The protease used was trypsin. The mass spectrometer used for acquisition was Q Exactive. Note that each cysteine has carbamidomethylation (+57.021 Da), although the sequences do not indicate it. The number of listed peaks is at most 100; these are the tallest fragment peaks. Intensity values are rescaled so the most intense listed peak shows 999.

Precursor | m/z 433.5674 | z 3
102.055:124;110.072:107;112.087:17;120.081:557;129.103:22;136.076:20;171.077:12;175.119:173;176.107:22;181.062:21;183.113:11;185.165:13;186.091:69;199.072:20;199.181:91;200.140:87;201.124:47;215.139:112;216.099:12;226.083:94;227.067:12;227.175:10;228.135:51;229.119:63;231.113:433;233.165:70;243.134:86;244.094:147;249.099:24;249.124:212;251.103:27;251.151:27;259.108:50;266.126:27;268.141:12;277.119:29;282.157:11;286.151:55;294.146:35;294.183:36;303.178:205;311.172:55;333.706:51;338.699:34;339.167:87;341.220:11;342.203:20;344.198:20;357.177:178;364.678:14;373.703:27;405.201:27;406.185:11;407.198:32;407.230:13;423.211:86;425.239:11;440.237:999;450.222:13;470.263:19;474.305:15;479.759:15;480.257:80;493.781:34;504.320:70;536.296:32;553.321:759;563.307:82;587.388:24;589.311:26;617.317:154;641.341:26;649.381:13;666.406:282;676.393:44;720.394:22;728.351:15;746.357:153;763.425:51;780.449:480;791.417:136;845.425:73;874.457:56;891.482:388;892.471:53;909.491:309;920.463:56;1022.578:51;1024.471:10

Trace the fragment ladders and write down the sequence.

The precursor has m/z 433.5674 and charge 3+, which gives a neutral mass of 1297.680 Da.

y series, reading in from the C-terminus, initial value water plus a proton (19.018):
y1 175.119: +156.101 = R
y2 303.178: +128.059 = Q
y3 440.237: +137.059 = H
y4 553.321: +113.084 = L/I
y5 666.406: +113.085 = L/I
y6 780.449: +114.043 = N
y7 909.491: +129.042 = E
y8 1022.578: +113.087 = L/I
From the last y ion to the intact peptide (MH+): 276.11 = a mass that would fit E + F

What the steps support is (276.11 Da)LENLLHQR; they leave the rest open. Read L as L or I.

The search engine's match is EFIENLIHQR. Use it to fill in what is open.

276.11 = EF (calculated 276.111)
Peptide mass: 1297.678 Da (calculated).

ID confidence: 0.99
What each peak is: [(102.055, "a(1)"), (110.072, "Imm-H"), (112.087, "Imm-R-NH3"), (120.081, "Imm-F"), (175.119, "y(1)"), (199.181, "int. LI-CO"), (200.140, "int. NL-CO"), (215.139, "int. IE-CO"), (216.099, "int. EN-CO"), (226.083, "int. EN-H2O"), (227.175, "int. LI"), (228.135, "int. NL"), (243.134, "int. IE"), (244.094, "int. EN"), (249.124, "a(2)"), (251.151, "int. IH"), (259.108, "b(2)-H2O"), (266.126, "int. HQ"), (277.119, "b(2)"), (286.151, "y(2)-NH3"), (303.178, "y(2)"), (333.706, "y(5)²⁺"), (339.167, "int. IEN-H2O"), (341.220, "int. NLI"), (357.177, "int. IEN"), (423.211, "y(3)-NH3"), (440.237, "y(3)"), (470.263, "int. IENL"), (536.296, "y(4)-NH3"), (553.321, "y(4)"), (649.381, "y(5)-NH3"), (666.406, "y(5)"), (763.425, "y(6)-NH3"), (780.449, "y(6)"), (891.482, "y(7)-H2O"), (892.471, "y(7)-NH3"), (909.491, "y(7)"), (1022.578, "y(8)")]